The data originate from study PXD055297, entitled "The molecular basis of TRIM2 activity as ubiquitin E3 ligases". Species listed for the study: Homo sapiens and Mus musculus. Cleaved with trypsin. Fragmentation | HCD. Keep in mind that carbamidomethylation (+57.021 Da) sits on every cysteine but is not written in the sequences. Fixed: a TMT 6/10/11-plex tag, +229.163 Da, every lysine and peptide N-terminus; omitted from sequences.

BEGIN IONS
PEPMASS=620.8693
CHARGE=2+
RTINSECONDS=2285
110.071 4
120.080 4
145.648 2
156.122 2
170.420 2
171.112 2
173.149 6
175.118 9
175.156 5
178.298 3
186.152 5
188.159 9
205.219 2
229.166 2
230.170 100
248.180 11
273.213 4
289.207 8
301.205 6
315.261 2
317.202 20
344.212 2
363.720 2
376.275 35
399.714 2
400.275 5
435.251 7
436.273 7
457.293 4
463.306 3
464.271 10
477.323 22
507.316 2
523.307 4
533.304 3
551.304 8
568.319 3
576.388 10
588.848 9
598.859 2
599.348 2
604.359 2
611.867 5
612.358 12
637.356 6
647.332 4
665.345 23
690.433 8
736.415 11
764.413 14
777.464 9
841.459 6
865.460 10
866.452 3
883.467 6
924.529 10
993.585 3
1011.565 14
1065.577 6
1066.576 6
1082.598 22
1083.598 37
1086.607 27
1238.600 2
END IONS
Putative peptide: SFSNVTK, 99%
Molecular formula: C50[13C]8H95N11[15N]2O16; Theoretical neutral mass: 1239.7229 Da; Explained intensity: 56%; Bonds covered: 6 of 6; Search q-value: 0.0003; Residues whose order the peaks leave open: none
Ion assignments:
230.170: intact tag
376.275: y1
665.345: b4
477.323: y2
317.202: b1
764.413: b5
612.358: parent-NH3^2+
736.415: a5
576.388: y3
924.529: y6
464.271: b2
865.460: b6
777.464: y5
690.433: y4
289.207: a1
551.304: b3
436.273: a2
611.867: parent-H2O^2+
647.332: b4-H2O
523.307: a3
120.080: Imm-F